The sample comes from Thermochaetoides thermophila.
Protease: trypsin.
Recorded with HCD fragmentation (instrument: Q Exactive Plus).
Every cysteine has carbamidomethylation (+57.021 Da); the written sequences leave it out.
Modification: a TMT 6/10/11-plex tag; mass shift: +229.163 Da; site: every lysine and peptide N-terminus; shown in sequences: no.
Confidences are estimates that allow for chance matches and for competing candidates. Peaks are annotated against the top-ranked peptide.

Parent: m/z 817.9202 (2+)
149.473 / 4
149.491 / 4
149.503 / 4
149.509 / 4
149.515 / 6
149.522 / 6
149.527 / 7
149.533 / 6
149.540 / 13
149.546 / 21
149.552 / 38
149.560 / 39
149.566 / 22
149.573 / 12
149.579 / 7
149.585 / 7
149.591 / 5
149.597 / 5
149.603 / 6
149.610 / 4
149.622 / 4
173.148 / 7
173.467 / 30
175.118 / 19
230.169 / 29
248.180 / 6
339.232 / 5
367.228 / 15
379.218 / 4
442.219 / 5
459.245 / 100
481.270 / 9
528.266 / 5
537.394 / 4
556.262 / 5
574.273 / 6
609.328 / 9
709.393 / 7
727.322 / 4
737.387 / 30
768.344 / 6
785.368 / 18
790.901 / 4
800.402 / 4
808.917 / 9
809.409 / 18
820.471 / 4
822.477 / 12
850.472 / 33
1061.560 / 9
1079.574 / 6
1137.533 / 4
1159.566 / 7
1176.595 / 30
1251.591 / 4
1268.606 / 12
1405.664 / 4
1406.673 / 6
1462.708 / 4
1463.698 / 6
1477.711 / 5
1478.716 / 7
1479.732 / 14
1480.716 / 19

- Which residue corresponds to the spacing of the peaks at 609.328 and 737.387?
  The spacing of 128.059 matches glutamine (Q), whose residue mass is 128.059.

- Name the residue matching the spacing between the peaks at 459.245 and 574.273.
  Spacing 115.028 -> asparagine (N) with deamidation, residue mass 115.027.

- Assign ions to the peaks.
  175.118,y1+
459.245,y3+
574.273,y4+
785.368,y6+
1268.606,y10+
367.228,b1+
481.270,b2+
609.328,b3+
737.387,b4+
850.472,b5+
1061.560,b7+
1176.595,b8+
442.219,y3-NH3+
556.262,y4-H2O+
768.344,y6-NH3+
1137.533,y9-NH3+
1251.591,y10-NH3+
1159.566,b8-NH3+
339.232,a1+
709.393,a4+
822.477,a5+
808.917,parent-H2O++
809.409,parent-NH3++
230.169,whole tag

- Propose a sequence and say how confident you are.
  {"HNQQIPNN(deam)HFR": "99%"}

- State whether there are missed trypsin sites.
  None were missed.